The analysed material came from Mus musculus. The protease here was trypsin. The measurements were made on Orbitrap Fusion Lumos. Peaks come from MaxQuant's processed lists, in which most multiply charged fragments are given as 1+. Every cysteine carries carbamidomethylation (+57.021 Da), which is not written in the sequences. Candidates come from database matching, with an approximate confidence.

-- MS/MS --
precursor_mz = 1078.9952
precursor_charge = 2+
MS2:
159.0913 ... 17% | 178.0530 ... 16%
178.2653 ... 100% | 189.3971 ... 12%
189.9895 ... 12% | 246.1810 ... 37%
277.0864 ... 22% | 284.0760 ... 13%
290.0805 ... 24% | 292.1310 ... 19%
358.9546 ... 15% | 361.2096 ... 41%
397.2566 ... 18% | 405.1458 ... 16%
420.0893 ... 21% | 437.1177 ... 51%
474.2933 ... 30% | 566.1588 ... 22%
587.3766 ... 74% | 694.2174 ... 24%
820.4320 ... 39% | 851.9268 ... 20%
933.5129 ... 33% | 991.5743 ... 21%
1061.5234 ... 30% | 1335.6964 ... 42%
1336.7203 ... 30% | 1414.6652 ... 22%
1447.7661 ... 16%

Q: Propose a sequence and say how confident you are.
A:
#1 CEM[Oxidation]EQQSQEYQILLDVK (confidence 99%)

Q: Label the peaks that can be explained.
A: 246.1810 is y2; 361.2096 is y3; 474.2933 is y4; 587.3766 is y5; 991.5743 is y8; 290.0805 is b2; 437.1177 is b3; 566.1588 is b4; 694.2174 is b5; 277.0864 is internal EM[Oxidation]; 292.1310 is internal YQ; 405.1458 is internal M[Oxidation]EQ